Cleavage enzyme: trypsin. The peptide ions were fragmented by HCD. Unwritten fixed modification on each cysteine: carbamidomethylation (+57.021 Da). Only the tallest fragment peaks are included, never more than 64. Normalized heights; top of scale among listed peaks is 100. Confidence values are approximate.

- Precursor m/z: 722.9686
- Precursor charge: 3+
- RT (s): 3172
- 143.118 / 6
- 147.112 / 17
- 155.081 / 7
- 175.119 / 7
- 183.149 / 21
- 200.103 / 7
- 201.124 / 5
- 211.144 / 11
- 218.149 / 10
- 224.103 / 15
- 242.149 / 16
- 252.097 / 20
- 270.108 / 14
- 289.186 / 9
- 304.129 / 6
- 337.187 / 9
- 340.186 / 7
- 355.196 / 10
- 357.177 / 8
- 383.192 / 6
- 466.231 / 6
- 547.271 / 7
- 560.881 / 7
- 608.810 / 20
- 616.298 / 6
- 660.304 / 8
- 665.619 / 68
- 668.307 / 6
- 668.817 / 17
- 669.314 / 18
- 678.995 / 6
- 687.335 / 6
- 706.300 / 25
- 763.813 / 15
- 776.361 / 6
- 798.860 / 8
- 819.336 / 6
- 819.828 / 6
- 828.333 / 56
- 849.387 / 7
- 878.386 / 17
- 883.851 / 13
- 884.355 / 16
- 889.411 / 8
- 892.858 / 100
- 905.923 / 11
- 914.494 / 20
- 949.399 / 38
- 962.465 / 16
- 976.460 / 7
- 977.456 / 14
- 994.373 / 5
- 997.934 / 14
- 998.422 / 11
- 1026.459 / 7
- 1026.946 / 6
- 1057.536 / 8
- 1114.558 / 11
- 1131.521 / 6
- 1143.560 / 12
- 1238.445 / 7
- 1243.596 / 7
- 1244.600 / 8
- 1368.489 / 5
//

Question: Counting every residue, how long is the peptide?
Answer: It contains 19 residues.

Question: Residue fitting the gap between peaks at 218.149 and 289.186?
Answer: Delta = 71.037; match: alanine (A) (residue mass 71.037).

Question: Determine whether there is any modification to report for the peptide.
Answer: Yep: deamidation on N1.

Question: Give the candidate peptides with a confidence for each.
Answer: N[+0.9840]GPLEEDGERYDEDEEAAK (firm)

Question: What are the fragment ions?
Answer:
892.858  y15 2+
665.619  y17 3+
828.333  y14 2+
949.399  y16 2+
706.300  y12 2+
183.149  int(PL-CO)
252.097  b3-H2O
147.112  y1
884.355  y15-H2O 2+ isotope
763.813  y13 2+
997.934  y17 2+
270.108  b3
883.851  y15-H2O 2+
211.144  int(PL)
218.149  y2
355.196  a4
289.186  y3
547.271  y5
155.081  int(GP)
340.186  int(PLE)
383.192  b4
819.828  y14-NH3 2+
819.336  y14-H2O 2+
201.124  y2-NH3